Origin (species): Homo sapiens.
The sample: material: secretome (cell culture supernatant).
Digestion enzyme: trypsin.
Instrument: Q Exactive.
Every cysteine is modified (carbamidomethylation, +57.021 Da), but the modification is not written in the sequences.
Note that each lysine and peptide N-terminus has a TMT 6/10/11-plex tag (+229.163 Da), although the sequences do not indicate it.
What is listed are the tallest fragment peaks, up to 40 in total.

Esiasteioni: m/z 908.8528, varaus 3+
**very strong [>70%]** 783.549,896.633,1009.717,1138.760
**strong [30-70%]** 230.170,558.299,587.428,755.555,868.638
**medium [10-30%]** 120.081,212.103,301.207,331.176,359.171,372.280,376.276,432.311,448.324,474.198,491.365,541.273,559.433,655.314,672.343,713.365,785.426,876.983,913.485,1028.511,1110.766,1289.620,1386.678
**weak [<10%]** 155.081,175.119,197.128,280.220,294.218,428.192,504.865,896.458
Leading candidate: KPVILEVTPGGFDQINPATNR
Est. probability: 0.99
Calculated monoisotopic mass: 2723.5376 Da
Precursor error: -0.4 ppm
Bonds covered: 13 of 20
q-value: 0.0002
Source protein: DnaJ homolog subfamily C member 13 (DNAJC13, O75165)
Protein positions: 126-146
Protein's organism: Homo sapiens
Neutral mass: 2723.537 Da
Peak labels: 175.119 [y(1)], 558.299 [y(5)], 672.343 [y(6)], 785.426 [y(7)], 913.485 [y(8)], 1028.511 [y(9)], 1289.620 [y(12)], 1386.678 [y(13)], 587.428 [b(1)], 294.218 [b(1)²⁺], 783.549 [b(3)], 896.633 [b(4)], 1009.717 [b(5)], 1138.760 [b(6)], 541.273 [y(5)-NH3], 655.314 [y(6)-NH3], 896.458 [y(8)-NH3], 559.433 [a(1)], 755.555 [a(3)], 868.638 [a(4)], 1110.766 [a(6)], 155.081 [int(PG)], 197.128 [int(PV)], 212.103 [int(NP)], 359.171 [int(PGGF)], 474.198 [int(PGGFD)], 120.081 [F immonium], 230.170 [tag ion]